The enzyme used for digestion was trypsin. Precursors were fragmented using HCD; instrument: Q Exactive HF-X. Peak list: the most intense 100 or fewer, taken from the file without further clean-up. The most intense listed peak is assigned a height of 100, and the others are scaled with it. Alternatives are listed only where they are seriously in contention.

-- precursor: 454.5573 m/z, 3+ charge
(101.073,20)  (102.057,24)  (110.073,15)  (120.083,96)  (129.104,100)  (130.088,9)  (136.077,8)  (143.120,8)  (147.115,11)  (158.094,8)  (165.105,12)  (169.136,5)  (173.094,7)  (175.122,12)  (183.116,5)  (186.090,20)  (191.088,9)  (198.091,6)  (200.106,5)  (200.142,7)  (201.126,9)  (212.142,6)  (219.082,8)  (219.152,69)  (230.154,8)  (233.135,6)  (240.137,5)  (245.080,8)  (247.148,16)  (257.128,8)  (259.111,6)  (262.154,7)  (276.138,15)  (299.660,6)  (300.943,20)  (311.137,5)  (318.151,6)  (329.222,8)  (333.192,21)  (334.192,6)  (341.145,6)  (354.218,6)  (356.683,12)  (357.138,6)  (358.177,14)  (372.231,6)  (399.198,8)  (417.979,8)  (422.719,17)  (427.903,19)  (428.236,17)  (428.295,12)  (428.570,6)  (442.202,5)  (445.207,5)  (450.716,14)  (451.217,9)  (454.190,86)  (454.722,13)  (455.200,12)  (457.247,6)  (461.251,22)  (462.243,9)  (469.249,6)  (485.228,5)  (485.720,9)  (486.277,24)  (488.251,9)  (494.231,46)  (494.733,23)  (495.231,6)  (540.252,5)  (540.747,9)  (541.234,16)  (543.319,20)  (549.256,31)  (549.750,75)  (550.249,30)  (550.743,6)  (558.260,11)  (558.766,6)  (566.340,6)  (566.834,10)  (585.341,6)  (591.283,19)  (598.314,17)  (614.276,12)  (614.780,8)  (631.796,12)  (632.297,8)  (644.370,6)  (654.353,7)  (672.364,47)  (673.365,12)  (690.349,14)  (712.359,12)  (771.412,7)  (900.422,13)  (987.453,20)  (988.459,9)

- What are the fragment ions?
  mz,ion
101.073,imm(Q)
110.073,imm(H)
120.083,imm(F)
158.094,y1-NH3
175.122,y1
200.106,QA internal
219.152,a2
247.148,b2
262.154,y2
276.138,FQ internal
299.660,y5++
333.192,y3
334.192,y3 isotope
356.683,y6++
358.177,b3-NH3
442.202,b8-H2O++
450.716,y8++
451.217,y8++ isotope
461.251,y4
462.243,b4
485.228,y9-H2O++
485.720,y9-NH3++
494.231,y9++
494.733,y9++ isotope
495.231,y9++ 2nd isotope
549.256,y10-H2O++
549.750,y10-NH3++
550.249,y10-NH3++ isotope
558.260,y10++
558.766,y10++ isotope
598.314,y5
631.796,y11++
632.297,y11++ isotope
712.359,y6
900.422,y8
987.453,y9
988.459,y9 isotope

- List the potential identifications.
  VFQSGMNHQASR (confidence 0.99)

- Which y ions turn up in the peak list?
  y1, y2, y3, y4, y5, y6, y8, y9, y10 and y11.

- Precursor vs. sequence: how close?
  By calculation the m/z is 454.5508, which means an error of +14.3 ppm.

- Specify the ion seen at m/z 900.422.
  The ion y8 gives the peak at m/z 900.422; it corresponds to the last 8 residues (GMNHQASR), charge 1+.

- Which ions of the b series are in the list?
  b2 and b4.